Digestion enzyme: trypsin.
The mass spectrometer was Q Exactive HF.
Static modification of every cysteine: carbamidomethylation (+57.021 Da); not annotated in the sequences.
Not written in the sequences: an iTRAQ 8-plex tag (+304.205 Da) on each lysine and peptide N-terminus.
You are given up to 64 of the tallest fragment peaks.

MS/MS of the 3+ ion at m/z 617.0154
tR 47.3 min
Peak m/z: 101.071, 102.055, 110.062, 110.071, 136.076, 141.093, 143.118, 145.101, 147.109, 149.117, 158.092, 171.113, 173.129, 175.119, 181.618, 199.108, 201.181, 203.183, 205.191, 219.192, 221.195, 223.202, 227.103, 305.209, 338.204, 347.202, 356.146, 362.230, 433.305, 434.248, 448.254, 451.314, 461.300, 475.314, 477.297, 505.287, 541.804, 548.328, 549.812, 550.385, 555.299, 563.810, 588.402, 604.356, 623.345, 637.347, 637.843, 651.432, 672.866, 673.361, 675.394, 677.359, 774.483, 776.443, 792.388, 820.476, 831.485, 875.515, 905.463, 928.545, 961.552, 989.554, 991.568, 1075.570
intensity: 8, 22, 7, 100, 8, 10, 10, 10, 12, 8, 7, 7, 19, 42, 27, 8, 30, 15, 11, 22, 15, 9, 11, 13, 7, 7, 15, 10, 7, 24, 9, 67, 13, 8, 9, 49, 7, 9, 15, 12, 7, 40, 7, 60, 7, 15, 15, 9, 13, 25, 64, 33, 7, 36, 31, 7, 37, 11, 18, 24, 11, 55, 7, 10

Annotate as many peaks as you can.
101.071 immonium Q
102.055 immonium E
158.092 y1-NH3
175.119 y1
305.209 cleaved tag
347.202 y3
434.248 b1
448.254 y4
477.297 a2
505.287 b2
604.356 b3
623.345 y12^2+
672.866 y13^2+
675.394 b4
677.359 y6
792.388 y7
831.485 b6
905.463 y8
1075.570 y10

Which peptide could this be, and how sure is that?
EAVAVGLLDTQTATR (confidence 0.99)

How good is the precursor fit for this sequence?
m/z (calc) = 617.0159; error = -0.9 ppm.

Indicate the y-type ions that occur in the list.
y1, y3, y4, y6, y7, y8, y10, y12 and y13.

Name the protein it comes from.
Microtubule actin crosslinking factor 1 (A0A8C2SJQ8), residues 2304 to 2318 (shared; other genes: 7).

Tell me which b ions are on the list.
b1, b2, b3, b4 and b6.